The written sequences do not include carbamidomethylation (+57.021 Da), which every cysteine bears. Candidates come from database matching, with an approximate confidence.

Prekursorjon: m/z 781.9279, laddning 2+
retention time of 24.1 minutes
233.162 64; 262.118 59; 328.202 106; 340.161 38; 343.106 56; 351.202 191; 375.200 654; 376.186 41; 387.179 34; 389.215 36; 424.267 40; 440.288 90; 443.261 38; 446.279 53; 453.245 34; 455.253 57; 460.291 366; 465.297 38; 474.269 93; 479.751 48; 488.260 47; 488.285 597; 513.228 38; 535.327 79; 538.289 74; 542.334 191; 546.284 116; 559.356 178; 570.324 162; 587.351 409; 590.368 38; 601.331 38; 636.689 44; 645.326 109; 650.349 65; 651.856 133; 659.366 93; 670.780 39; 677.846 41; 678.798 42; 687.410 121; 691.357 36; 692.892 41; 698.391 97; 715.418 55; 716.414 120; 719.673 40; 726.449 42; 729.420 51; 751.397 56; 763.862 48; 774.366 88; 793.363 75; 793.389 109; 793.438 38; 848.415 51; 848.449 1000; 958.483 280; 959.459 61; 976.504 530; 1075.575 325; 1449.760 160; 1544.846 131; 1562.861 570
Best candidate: LFNLVQPTDAIFGK
Chance of being right: 0.99
Modified residues: none; Theoretical neutral mass: 1561.8504 Da; Matched intensity: 73%; Species: Akkermansia muciniphila; Observed mass: 1561.841 Da; Stretches of unproven order: A10-I11, F12-K14
Identified fragments: 233.162 = a2; 262.118 = int. FN; 351.202 = y3; 375.200 = b3; 389.215 = int. AIFG; 460.291 = a4; 474.269 = int. FNLV; 479.751 = y9-18^2; 488.285 = b4; 535.327 = y5; 538.289 = y10^2; 559.356 = a5; 570.324 = b5-17; 587.351 = b5; 645.326 = int. PTDAIF; 650.349 = y6; 651.856 = y12^2; 698.391 = b6-17; 715.418 = b6; 751.397 = y7; 848.449 = y8; 958.483 = y9-18; 976.504 = y9; 1075.575 = y10; 1449.760 = y13; 1562.861 = precursor

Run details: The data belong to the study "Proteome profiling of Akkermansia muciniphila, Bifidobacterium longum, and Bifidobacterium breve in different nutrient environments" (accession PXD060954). The sample is from Akkermansia muciniphila ATCC BAA-835. Sample details: strain: ATCC BAA-835; treatment: monoculture; medium: BHI base medium; material: cell pellet; time: 24 h. Protein digestion was performed with trypsin. Instrument = timsTOF Pro.